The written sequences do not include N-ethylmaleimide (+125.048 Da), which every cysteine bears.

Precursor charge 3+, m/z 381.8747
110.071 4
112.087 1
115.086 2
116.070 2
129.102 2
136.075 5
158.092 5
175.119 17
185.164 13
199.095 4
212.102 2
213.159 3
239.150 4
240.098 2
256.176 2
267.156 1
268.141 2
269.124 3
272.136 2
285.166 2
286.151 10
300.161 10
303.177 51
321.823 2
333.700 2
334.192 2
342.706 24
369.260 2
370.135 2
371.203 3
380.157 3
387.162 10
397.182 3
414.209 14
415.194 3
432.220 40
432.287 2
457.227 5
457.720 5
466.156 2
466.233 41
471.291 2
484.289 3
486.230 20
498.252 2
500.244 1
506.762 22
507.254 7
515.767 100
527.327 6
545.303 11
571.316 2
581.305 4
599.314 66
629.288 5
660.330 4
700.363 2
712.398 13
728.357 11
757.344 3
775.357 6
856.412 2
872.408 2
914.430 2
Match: LVRDDLEQR
ID confidence: almost certain, 99%
Alternative assignments: none
Mods: none
Theoretical neutral mass: 1142.6044 Da
Precursor mass error: -1.8 ppm
Explained intensity: 83%
Backbone bonds with an ion: 8 of 8
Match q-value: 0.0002
Precursor neutral mass: 1142.602 Da
Order taken from the database: none
Identified fragments:
175.119 y1 +R
303.177 y2 +Q
432.220 y3 +E
545.303 y4 +L
660.330 y5 +D
775.357 y6 +D
466.233 y7^2 +R
515.767 y8^2 +V
213.159 b2 +LV
369.260 b3 +R
484.289 b4 +D
599.314 b5 +D
300.161 b5^2
712.398 b6 +L
158.092 y1-NH3
285.166 y2-H2O
286.151 y2-NH3
414.209 y3-H2O
415.194 y3-NH3
757.344 y6-H2O
914.430 y7-NH3
457.227 y7-H2O^2
457.720 y7-NH3^2
506.762 y8-H2O^2
507.254 y8-NH3^2
581.305 b5-H2O
185.164 a2
571.316 a5
256.176 internal VR
272.136 internal RD
371.203 internal VRD
387.162 internal RDD
486.230 internal VRDD
500.244 internal RDDL
112.087 immonium R-NH3

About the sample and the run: Organisms in this study: Yarrowia lipolytica and Rhodotorula toruloides. Experimental condition: strain: IFO0880; material: cells; method: label-free data-dependent acquisition, Orbitrap Fusion Lumos. Protease used: trypsin. Precursors were fragmented using HCD.